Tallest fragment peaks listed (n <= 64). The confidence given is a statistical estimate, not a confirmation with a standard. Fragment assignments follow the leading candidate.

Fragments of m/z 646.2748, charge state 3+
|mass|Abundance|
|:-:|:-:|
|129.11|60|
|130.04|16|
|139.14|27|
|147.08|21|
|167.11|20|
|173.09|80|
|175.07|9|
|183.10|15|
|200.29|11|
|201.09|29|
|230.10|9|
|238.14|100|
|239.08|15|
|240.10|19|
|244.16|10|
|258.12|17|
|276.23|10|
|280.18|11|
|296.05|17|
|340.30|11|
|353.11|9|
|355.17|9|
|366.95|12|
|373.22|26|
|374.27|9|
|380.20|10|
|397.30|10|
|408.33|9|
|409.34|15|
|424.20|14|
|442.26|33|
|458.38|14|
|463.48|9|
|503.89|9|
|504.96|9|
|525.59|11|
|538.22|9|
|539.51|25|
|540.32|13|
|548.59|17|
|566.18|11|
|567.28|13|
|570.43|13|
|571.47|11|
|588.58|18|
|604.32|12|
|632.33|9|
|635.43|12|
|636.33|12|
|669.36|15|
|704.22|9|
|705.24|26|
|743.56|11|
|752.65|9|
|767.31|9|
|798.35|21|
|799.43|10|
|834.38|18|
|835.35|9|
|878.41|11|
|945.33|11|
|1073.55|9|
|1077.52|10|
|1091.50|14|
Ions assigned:
mz,ion
147.08,y1 +K
276.23,y2 +E
373.22,y3 +P
767.31,y6 +VKS[+79.9663]
635.43,b11++
129.11,y1-H2O
258.12,y2-H2O
355.17,y3-H2O
442.26,y4-H3PO4
570.43,y5-H3PO4
669.36,y6-H3PO4
798.35,y7-H3PO4
878.41,y7-H2O
167.11,b2-H3PO4
238.14,b3-H3PO4
504.96,y9-H3PO4++ or y8++
374.27,y3 isotope
799.43,y7-H3PO4 isotope
ID: S[+79.9663]PAEAKS[+79.9663]PIEVKS[+79.9663]PEK, probability 0.99
PTMs: phosphorylation on S1, phosphorylation on S7 and phosphorylation on S13; Chemical formula: C74H128N19O35P3; Theoretical neutral mass: 1935.8033 Da; Explained intensity: 38%; Cleavages seen: 5 of 15; Source protein: Neurofilament heavy polypeptide (Nefh, P19246); Protein positions: 757-772; Protein's organism: Mus musculus; Precursor neutral mass: 1935.803 Da; Order taken from the database: S1-E10, K12-S13

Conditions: The biological material was derived from Mus musculus. The sample: material: spinal cord lysate; extract: SDS-PAGE gel slice, in-gel trypsin digest. MS/MS acquired on Orbitrap Fusion Lumos. Low-resolution MS/MS; allow 0.5 m/z on fragment masses.